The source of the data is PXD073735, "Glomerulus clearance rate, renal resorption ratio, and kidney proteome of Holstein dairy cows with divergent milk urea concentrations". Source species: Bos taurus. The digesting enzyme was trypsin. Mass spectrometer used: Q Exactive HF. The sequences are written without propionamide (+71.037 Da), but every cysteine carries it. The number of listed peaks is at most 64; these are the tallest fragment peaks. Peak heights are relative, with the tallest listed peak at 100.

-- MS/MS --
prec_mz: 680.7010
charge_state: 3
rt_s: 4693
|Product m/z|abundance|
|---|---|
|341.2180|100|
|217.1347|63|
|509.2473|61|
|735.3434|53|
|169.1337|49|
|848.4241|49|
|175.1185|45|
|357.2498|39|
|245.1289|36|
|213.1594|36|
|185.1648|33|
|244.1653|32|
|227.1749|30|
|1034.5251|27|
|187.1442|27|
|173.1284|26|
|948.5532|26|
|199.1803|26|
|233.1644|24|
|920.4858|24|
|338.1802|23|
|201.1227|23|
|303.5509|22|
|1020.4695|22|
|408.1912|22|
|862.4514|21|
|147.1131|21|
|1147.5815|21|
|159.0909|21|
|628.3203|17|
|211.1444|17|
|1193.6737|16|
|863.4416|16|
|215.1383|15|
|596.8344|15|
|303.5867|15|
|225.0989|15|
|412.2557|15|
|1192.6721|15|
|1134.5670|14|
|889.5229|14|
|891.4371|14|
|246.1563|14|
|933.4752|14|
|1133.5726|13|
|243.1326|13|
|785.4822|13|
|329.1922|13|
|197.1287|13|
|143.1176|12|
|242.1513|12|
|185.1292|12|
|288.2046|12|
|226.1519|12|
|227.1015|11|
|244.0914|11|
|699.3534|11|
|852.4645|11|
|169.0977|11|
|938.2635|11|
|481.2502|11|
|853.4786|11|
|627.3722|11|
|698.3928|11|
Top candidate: SHLGNPELPFYLFIAPPK
Probability: 0.99
Could also be: nothing close
Modified residues: none | Calculated monoisotopic mass: 2039.0880 Da | Precursor mass error: -3.4 ppm | Bond coverage: 11 of 17 | Protein: Tether containing UBX domain for GLUT4 (ASPSCR1, A5PK76) | Species: Bos taurus
Peak identities:
mz,ion
341.2180,y3
509.2473,b5
735.3434,b7
848.4241,b8
244.1653,y2
948.5532,y8
338.1802,b3
408.1912,internal PFY
147.1131,y1
628.3203,b11(2+)
1193.6737,y10 M+1
596.8344,y10(2+)
225.0989,b2
412.2557,y4
1192.6721,y10
785.4822,y7
481.2502,a5